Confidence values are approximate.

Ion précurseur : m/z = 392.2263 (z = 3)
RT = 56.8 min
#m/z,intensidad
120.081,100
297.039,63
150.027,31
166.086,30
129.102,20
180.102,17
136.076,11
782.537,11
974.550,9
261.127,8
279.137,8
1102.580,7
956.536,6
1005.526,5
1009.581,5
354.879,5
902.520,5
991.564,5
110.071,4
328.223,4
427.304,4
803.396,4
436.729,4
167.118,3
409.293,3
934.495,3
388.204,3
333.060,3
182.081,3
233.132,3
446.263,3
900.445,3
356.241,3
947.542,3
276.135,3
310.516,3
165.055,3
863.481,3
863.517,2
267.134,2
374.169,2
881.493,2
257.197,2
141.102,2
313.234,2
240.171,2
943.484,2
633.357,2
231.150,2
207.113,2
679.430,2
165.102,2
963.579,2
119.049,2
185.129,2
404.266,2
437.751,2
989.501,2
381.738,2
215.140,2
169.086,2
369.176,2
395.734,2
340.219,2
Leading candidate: KKFKFQTTF (secure, 99%)
Modifications: none; Calculated mass: 1173.6546 Da; Precursor error: +2.1 ppm; Matched intensity: 37%; Bond coverage: 5 of 8; Species: Homo sapiens; Neutral mass: 1173.657 Da; Order not fixed by the main ion series: K4-F5, Q6-T7
Labelled peaks:
120.081 → imm(F)
129.102 → b2 2+
166.086 → y1
240.171 → b2-NH3
257.197 → b2
267.134 → y2
340.219 → b5 2+
395.734 → b6-NH3 2+
404.266 → b3
446.263 → b7-NH3 2+
679.430 → b5
1009.581 → b8

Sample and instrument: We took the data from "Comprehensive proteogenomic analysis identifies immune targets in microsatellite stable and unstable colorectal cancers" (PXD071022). Origin (species): Homo sapiens. Recorded for this sample: material: primary tumor tissue (colon); clinical group: colorectal adenocarcinoma; extract: HLA class I peptides (W6/32 immunoprecipitation). Which protease was used? None; the peptides were measured undigested. The data come from Orbitrap Ascend.